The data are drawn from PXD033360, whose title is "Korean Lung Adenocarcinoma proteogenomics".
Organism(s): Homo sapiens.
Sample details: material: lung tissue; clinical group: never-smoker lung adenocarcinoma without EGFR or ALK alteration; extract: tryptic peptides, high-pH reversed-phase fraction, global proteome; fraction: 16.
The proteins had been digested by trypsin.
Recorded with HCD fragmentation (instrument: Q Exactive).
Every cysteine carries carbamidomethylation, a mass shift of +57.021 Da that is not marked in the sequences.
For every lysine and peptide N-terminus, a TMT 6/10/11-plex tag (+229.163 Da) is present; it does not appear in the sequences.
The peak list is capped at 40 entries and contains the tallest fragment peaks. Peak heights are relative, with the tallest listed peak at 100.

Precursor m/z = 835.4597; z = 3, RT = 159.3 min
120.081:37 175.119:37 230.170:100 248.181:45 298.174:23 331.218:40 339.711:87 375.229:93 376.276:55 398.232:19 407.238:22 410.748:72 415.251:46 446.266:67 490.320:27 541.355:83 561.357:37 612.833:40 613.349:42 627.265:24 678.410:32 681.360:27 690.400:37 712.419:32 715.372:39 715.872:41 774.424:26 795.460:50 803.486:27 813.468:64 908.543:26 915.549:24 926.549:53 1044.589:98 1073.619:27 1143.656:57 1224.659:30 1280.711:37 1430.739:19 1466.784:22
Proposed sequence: TPLHAAAFADHVECLQLLLR (high)
PTMs: only the fixed ones
Theoretical neutral mass: 2503.3572 Da
Error: +0.0 ppm
Matched intensity: 56%
From protein: Serine/threonine-protein phosphatase 6 regulatory ankyrin repeat subunit B (ANKRD44, Q8N8A2)
Location: 841-860
Protein's organism: Homo sapiens
Neutral mass: 2503.357 Da
Order not shown by the fragments: P2-L3, A9-D10, C14-L19
Marked peaks: 120.081 imm. F, 175.119 y1, 230.170 tag ion, 331.218 b1, 339.711 b4^2+, 375.229 b5^2+, 410.748 b6^2+, 446.266 b7^2+, 541.355 b3, 612.833 b10^2+, 678.410 b4, 681.360 b11^2+, 915.549 y7, 1044.589 y8, 1143.656 y9, 1224.659 b10, 1280.711 y10, 1466.784 y12